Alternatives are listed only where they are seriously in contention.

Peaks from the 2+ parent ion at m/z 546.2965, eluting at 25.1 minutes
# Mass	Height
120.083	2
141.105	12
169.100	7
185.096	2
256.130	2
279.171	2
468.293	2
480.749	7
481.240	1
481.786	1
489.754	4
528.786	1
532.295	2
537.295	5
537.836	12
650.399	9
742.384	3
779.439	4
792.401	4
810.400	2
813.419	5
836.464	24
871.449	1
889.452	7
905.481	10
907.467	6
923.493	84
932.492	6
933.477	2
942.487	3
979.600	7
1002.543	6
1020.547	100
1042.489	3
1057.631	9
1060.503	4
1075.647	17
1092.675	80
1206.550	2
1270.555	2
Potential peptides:
1) APSGESRKFL, probability 99%
Formula: C48H78N14O15; Theoretical neutral mass: 1090.5771 Da; Mass error: +1.2 ppm; Bonds covered: 7 of 9; Measured neutral mass: 1090.578 Da
Fragment ions:
120.083  immonium F
141.105  a2
169.100  b2
256.130  b3
279.171  y2
480.749  b9++
537.295  parent-H2O++
650.399  y5
779.439  y6
813.419  b8
836.464  y7
905.481  y8-H2O
923.493  y8
942.487  b9-H2O
1002.543  y9-H2O
1020.547  y9

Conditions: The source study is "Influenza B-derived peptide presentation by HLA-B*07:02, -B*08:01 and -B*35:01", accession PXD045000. Species: Homo sapiens. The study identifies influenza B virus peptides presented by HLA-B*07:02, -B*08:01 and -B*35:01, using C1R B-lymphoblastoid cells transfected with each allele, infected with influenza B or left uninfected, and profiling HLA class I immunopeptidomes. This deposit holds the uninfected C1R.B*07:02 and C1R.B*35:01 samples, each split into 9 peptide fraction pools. Sample conditions: strain: C1R.B*07:02; material: B-lymphoblastoid cells; genotype: transfected with HLA-B*07:02; treatment: uninfected; extract: HLA class I peptides immunopurified with W6/32 antibody; fraction: pool 4. Measurement was carried out with no protease digestion. Acquisition instrument: Q Exactive.